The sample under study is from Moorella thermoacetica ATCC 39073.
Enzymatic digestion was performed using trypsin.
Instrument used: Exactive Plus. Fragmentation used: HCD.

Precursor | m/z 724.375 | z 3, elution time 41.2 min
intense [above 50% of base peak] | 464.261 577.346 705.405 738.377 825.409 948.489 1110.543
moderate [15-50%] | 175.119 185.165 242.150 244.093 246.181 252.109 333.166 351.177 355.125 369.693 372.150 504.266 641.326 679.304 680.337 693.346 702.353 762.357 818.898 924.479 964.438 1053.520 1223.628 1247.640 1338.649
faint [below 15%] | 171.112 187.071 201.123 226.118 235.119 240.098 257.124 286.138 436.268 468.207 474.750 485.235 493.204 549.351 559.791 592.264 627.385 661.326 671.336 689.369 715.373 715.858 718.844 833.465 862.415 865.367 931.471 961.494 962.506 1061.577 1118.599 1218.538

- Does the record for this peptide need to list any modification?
  The answer is no.

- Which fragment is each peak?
  y2 +VK 246.181
y4 +EE 504.266
y5 +H 641.326
y6 +P 738.377
y6++ 369.693
y7 +S 825.409
y8 +V 924.479
y9 +E 1053.520
y10 +G 1110.543
y11 +L 1223.628
y12 +D 1338.649
b2 +HN 252.109
b3 +V 351.177
b4 +I 464.261
b5 +L 577.346
b6 +Q 705.405
b7 +Q 833.465
b8 +D 948.489
b8++ 474.750
b9 +L 1061.577
b10 +G 1118.599
b11 +E 1247.640
b3-H2O 333.166
b8-NH3 931.471
a4 436.268
a5 549.351
internal LG 171.112
internal GE 187.071
internal PH 235.119
internal LQ 242.150
internal QD 244.093
internal QQ 257.124
internal DLG 286.138
internal QQD 372.150
internal LQQD 485.235
internal PHEE 493.204

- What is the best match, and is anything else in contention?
  HNVILQQDLGEVSPHEEVK [confident, 99%]

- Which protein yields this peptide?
  DUF4380 domain-containing protein (Moth_2023, Q2RGX0), residues 375 to 393.

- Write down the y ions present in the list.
  y2, y4, y5, y6, y7, y8, y9, y10, y11 and y12.